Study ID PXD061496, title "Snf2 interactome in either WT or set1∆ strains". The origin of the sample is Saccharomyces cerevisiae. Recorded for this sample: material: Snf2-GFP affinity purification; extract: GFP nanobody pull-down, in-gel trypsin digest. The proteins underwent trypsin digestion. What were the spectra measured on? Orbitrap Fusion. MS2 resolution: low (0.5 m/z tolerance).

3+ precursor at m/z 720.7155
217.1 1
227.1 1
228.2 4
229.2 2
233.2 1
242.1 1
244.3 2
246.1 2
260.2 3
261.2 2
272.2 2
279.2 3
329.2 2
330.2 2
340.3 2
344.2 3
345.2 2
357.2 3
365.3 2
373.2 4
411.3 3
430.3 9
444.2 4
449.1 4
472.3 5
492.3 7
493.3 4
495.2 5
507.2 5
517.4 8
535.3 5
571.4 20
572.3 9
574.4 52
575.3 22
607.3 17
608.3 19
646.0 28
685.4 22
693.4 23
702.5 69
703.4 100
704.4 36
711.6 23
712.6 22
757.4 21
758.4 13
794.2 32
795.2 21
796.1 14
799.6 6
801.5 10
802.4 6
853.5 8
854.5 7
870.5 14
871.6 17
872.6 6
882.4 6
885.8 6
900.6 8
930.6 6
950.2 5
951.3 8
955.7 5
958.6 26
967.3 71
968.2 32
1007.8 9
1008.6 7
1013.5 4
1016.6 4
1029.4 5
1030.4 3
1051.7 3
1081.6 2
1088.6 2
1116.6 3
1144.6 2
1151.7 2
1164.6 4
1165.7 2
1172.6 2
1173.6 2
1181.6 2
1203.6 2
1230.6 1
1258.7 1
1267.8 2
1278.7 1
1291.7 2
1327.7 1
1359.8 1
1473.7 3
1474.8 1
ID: NLPFVWLSSE(+57.02)ENIGSGLLK 75%; NLPFVWLSSEE(+57.02)NIGSGLLK 10%
From protein: SWI/SNF chromatin-remodeling complex subunit SWI1 (SWI1, P09547) | Position in protein: 1188-1206
Explained peaks (best match): 967.3: y17^2+, 702.5: y13^2+, 574.4: y6, 794.2: b13^2+, 646.0: y12^2+, 693.4: y13-H2O^2+, 575.3: y6 iso1, 757.4: b6, 571.4: b5, 870.5: b7, 758.4: b6 iso1, 801.5: y8, 430.3: y4, 1007.8: b18^2+, 572.3: b5 iso1, 517.4: y5, 853.5: b7-NH3, 802.4: y8 iso1, 930.6: y9, 472.3: b4, 228.2: b2, 373.2: y3, 260.2: y2, 1116.6: y10, 1473.7: b12, 1359.8: b11, 1474.8: b12 iso1